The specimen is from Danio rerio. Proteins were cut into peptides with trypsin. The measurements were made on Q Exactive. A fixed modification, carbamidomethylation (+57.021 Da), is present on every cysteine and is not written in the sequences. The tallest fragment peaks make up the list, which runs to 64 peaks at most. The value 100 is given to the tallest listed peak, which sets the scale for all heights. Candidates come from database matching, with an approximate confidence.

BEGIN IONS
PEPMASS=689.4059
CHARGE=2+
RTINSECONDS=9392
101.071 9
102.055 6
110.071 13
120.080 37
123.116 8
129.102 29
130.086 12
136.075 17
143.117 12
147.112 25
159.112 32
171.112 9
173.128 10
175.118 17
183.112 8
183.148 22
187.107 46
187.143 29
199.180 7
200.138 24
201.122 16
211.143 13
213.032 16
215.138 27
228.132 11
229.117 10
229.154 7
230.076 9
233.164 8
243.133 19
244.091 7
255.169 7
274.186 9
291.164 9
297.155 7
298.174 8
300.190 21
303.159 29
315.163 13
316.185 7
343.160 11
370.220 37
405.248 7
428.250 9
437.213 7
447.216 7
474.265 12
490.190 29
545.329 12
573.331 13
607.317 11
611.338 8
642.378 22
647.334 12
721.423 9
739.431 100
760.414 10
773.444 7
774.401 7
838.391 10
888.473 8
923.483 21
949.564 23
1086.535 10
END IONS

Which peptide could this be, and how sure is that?
SVIEPLPPPLSTK (almost certain, 99%)

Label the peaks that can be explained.
147.112 [y1+ +K], 545.329 [y5+], 642.378 [y6+ +P], 739.431 [y7+ +P], 370.220 [y7++], 949.564 [y9+ +PL], 187.107 [b2+ +SV], 300.190 [b3+ +I], 129.102 [y1-H2O+], 130.086 [y1-NH3+], 721.423 [y7-H2O+], 159.112 [a2+], 298.174 [internal PLS], 405.248 [internal PLPP], 102.055 [imm E]